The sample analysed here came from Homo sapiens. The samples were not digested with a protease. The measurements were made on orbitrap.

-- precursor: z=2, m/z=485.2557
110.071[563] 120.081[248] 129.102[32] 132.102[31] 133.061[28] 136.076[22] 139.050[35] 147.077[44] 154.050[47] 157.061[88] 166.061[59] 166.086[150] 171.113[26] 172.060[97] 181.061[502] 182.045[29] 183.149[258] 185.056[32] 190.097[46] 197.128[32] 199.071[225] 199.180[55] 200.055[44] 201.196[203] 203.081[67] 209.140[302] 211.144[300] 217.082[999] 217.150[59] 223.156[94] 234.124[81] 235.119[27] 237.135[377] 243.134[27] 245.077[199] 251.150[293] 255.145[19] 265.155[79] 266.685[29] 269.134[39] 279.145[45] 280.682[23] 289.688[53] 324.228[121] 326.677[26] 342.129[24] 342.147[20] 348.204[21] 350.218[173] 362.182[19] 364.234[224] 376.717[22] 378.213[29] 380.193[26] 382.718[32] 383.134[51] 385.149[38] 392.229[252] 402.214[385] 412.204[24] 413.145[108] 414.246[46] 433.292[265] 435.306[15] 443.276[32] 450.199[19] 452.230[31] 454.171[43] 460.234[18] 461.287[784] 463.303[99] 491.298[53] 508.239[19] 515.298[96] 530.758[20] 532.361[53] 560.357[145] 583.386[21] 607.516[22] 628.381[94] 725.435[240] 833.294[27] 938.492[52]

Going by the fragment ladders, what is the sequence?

The 2+ precursor at m/z 485.2557 corresponds to a neutral mass of 968.497 Da.

y series | from C-terminus | start H2O + H+ (19.018):
y1 166.086: +147.068 = F
y2 265.155: +99.069 = V
y3 402.214: +137.059 = H
y4 515.298: +113.084 = L/I
y5 628.381: +113.083 = L/I
y6 725.435: +97.054 = P
What is left from the last y ion to MH+: 244.07 = possibly D + E, or M(+15.99) + P (order not shown)

b series, read from the N-terminus, starting from a proton (1.007):
b2 245.077: +244.070 = possibly D + E, or M(+15.99) + P (order not shown)
b3 342.129: +97.052 = P

That gives {244.070}PLLHVF; these steps do not settle the rest. I and L are not distinguished.

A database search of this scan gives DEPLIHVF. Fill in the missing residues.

DE weighs 244.070, for the gap of 244.070.
The peptide's calculated mass is 968.497 Da.

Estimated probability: 99%
Matched peaks: a2 217.082, int. PLIH 461.287, immonium H 110.071, y3 402.214, immonium F 120.081, y6 725.435, int. LIH 364.234, b2 245.077, int. IHV 350.218, y1 166.086, int. PLIHV 560.357, int. PLI 324.228, int. LIHV 463.303, y4 515.298, y5 628.381, y2 265.155, b3 342.129